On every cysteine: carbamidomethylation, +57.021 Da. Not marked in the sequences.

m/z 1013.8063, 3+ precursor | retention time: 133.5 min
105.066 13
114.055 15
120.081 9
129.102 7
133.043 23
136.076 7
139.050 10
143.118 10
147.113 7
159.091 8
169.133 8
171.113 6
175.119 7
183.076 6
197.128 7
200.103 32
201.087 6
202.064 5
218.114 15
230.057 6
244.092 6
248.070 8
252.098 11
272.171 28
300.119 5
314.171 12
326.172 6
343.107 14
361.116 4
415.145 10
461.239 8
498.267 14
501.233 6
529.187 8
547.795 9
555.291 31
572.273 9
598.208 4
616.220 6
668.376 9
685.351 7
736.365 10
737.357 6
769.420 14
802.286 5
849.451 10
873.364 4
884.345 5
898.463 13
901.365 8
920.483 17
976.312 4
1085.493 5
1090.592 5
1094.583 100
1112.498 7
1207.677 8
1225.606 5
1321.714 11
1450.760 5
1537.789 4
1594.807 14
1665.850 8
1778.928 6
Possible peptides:
  (ac)-ASCPDSDNSWVLAGSENLPVETLGPEPR [near certain, 99%]
Elemental formula: C129H199N35O48S
Precursor mass error: +1.4 ppm
Cleavages seen: 18 of 27
Protein's organism: Mus musculus
Precursor neutral mass: 3038.397 Da
Stretches of unproven order: P4-V11, P19-V20, P25-E26
Ions assigned:
- y1, 175.119
- y2, 272.171
- y4, 498.267
- y5, 555.291
- y6, 668.376
- y7, 769.420
- y8, 898.463
- y10, 1094.583
- y10++, 547.795
- y11, 1207.677
- y12, 1321.714
- y13, 1450.760
- y14, 1537.789
- y15, 1594.807
- y16, 1665.850
- y17, 1778.928
- b1, 114.055
- b2, 201.087
- b3, 361.116
- y23-NH3++, 1225.606
- b2-H2O, 183.076
- b3-H2O, 343.107
- int PV-CO, 169.133
- int PV, 197.128
- int EN, 244.092
- int SC, 248.070
- int PDS, 300.119
- int PVE, 326.172
- int PDSD, 415.145
- int PDSDN, 529.187
- int PDSDNS, 616.220
- immonium C(cam), 133.043
- immonium W, 159.091
Likely interfering peptide: GILGYTEDQVVSCDFNSNSHSSTFDAGAGIALNDNFVK, 4+, precursor 1013.22. Ions: y1 147.113, b2 171.113, y6 736.365, y7 849.451, y8 920.483, y10 1090.592

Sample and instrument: Biological source: Mus musculus. The sample: genotype: wild type; material: skeletal muscle; extract: integral membrane fraction (carbonate-extracted); time: adult. Protein digestion was performed with trypsin.